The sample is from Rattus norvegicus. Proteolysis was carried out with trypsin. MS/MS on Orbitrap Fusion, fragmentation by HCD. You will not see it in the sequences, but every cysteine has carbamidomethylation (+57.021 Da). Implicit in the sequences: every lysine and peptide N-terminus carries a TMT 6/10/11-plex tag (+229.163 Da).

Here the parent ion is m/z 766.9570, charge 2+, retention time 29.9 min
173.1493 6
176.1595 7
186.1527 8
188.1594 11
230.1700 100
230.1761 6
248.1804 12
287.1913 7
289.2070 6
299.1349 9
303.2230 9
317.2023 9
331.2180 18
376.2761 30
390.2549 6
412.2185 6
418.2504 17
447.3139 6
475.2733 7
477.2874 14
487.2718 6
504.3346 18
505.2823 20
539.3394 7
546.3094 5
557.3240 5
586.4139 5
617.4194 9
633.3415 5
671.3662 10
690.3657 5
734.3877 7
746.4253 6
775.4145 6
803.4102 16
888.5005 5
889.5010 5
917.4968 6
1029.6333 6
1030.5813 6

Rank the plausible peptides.
TSSPSNLLGAK (confident, 99%)

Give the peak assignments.
230.1700 whole tag, 299.1349 internal PSN, 303.2230 a1, 331.2180 b1, 376.2761 y1, 390.2549 a2, 412.2185 internal PSNL, 418.2504 b2, 447.3139 y2, 477.2874 a3, 487.2718 b3-H2O, 504.3346 y3, 505.2823 b3, 617.4194 y4, 775.4145 a6, 803.4102 b6

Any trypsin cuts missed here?
None were missed.

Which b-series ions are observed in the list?
b1, b2, b3 and b6.

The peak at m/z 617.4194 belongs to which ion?
m/z: 617.4194 | Ion: y4 | Description: the last 4 residues (LGAK), charge 1+